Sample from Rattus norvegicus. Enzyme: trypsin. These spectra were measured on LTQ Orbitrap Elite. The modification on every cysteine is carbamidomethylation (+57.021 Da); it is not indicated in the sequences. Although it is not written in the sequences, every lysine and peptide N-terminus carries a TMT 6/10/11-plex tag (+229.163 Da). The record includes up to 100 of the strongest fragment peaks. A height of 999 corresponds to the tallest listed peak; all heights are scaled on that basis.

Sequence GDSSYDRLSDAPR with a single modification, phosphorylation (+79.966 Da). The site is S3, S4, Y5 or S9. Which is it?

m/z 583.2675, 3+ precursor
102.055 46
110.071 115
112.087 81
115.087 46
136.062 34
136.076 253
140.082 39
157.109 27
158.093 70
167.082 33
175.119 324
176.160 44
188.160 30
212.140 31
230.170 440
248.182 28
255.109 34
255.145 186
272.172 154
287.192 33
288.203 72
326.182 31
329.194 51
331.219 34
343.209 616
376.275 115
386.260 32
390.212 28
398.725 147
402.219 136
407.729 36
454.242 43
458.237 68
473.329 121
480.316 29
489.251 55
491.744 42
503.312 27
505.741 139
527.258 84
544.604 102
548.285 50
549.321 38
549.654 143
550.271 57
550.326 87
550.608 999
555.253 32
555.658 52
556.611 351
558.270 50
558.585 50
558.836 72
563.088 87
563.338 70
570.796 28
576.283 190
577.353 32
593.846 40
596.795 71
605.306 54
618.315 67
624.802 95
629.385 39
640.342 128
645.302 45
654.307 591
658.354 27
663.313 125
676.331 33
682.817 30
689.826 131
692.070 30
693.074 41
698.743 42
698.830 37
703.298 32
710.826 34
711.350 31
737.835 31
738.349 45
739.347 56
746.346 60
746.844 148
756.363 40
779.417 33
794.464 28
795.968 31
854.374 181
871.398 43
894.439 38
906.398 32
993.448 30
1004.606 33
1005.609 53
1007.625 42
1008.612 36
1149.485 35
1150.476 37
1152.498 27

The site that agrees with b7^2 at 505.741, b5 at 739.347 and b6 at 854.374 is S9 and not Y5. ion(s): b7^2 at 505.741, b4 at 576.283 and b6 at 854.374 | fits: S9 | does not fit: S4. The assignment to S9 agrees with b7^2 at 505.741, b4 at 576.283 and b6 at 854.374, while the assignment to S3 does not. The modification is assigned to S9: GDSSYDRLS(ph)DAPR.

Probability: 99%
Interpreted peaks:
| m/z | ion |
|---|---|
| 112.09 | imm R-17 |
| 136.08 | imm Y |
| 157.11 | y1-18 |
| 158.09 | y1-17 |
| 175.12 | y1 |
| 230.17 | tag ion |
| 255.15 | y2-17 |
| 272.17 | y2 |
| 287.19 | b1 |
| 326.18 | y3-17 |
| 343.21 | y3 |
| 398.73 | y7-98^2 |
| 402.22 | b2 |
| 458.24 | y4 |
| 489.25 | b3 |
| 505.74 | b7^2 |
| 527.26 | y5-98 |
| 548.29 | a4 |
| 550.61 | p-98^3 |
| 558.27 | b4-18 |
| 576.28 | b4 |
| 596.80 | b9-98^2 |
| 624.80 | y11-98^2 |
| 640.34 | y6-98 |
| 654.31 | b10-98^2 |
| 689.83 | b11-98^2 |
| 703.30 | b10^2 |
| 711.35 | a5 |
| 738.35 | b12-98^2 |
| 739.35 | b5 |
| 854.37 | b6 |
| 993.45 | b7-17 |